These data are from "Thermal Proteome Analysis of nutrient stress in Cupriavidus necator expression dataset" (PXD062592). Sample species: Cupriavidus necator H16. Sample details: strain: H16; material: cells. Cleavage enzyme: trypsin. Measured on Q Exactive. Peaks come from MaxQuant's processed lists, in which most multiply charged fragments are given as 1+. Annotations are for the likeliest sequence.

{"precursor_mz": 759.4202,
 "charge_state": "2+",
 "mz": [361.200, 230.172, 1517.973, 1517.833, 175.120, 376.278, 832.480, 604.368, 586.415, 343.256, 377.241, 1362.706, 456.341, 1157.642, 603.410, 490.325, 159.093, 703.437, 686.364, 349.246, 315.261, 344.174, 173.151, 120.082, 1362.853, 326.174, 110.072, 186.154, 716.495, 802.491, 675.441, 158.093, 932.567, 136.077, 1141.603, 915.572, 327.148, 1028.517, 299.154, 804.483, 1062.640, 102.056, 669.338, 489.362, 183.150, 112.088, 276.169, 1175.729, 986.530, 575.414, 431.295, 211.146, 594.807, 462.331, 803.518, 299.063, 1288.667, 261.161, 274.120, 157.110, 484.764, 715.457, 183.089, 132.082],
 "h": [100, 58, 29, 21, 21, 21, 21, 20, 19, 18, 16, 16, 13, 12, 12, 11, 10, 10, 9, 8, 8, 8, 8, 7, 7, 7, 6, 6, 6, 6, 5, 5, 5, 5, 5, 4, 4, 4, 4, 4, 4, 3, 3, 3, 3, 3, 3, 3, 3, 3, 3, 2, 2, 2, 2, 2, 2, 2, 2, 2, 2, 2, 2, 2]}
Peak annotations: 175.12 = y1 | 361.20 = y2 | 686.36 = y5 | 1028.52 = y8 | 1141.60 = y9 | 377.24 = b1 | 490.33 = b2 | 604.37 = b3 | 703.44 = b4 | 832.48 = b5 | 1157.64 = b8 | 157.11 = y1-H2O | 158.09 = y1-NH3 | 344.17 = y2-NH3 | 669.34 = y5-NH3 | 349.25 = a1 | 462.33 = a2 | 675.44 = a4 | 804.48 = a5 | 1517.83 = precursor | 183.15 = int(PL-CO) | 211.15 = int(PL) | 326.17 = int(VEP) | 102.06 = imm. E | 112.09 = imm. R-NH3 | 120.08 = imm. F | 159.09 = imm. W | 230.17 = whole tag
Likeliest peptide: [+229.1629]-FLNVEPLDWR
Reliability: 99%
PTMs: a TMT 6/10/11-plex tag on the N-terminus | Theoretical neutral mass: 1516.8241 Da | Cleavages seen: 7 of 9 | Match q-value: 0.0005 | Protein: Methionine--tRNA ligase (metG, Q0K7K0) | Location: 509-518 | Protein's organism: Cupriavidus necator | Neutral mass: 1516.826 Da | Residues whose order the peaks leave open: P6-D8